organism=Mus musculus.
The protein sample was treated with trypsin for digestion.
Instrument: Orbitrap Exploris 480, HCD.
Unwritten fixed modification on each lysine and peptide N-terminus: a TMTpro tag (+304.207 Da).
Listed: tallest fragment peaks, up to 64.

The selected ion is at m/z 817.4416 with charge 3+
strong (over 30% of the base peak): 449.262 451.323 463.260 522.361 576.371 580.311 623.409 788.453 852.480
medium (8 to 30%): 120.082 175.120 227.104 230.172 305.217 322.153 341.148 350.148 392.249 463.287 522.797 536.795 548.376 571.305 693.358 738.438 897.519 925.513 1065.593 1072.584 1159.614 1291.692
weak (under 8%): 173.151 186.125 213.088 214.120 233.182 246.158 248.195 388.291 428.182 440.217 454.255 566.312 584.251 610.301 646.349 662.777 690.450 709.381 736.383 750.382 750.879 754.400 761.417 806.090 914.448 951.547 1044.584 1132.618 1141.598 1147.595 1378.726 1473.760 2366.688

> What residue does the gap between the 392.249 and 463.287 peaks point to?
Observed difference: 71.038. Matching residue: alanine (A). Residue mass: 71.037.

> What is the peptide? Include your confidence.
SALPDHFSPENVNDTAK
How sure: secure, 99%

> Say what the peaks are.
mz,ion
788.453,b5+
576.371,b3+
463.260,b6++
451.323,y1+
852.480,y5+
580.311,b8++
623.409,y3+
522.361,y2+
925.513,b6+
463.287,b2+
738.438,y4+
305.217,intact tag
341.148,internal PEN
536.795,b7++
571.305,b8-H2O++
1291.692,y9+
548.376,a3+
1065.593,y7+
1072.584,b7+
1159.614,b8+
392.249,b1+
120.082,immonium F
350.148,internal PDH
693.358,b10++
897.519,a6+
227.104,internal PE
1141.598,b8-H2O+
213.088,internal PD
1378.726,y10+
1044.584,a7+
440.217,internal PENV
951.547,y6+
646.349,y9++
214.120,internal NV
750.879,b11++ isotope
754.400,y11-H2O++
584.251,internal PDHFS
428.182,internal SPEN
750.382,b11++
914.448,b14++
454.255,b6-H2O++
186.125,internal NV-CO

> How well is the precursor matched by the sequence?
Calculated m/z 817.4318 implies an error of +12.0 ppm.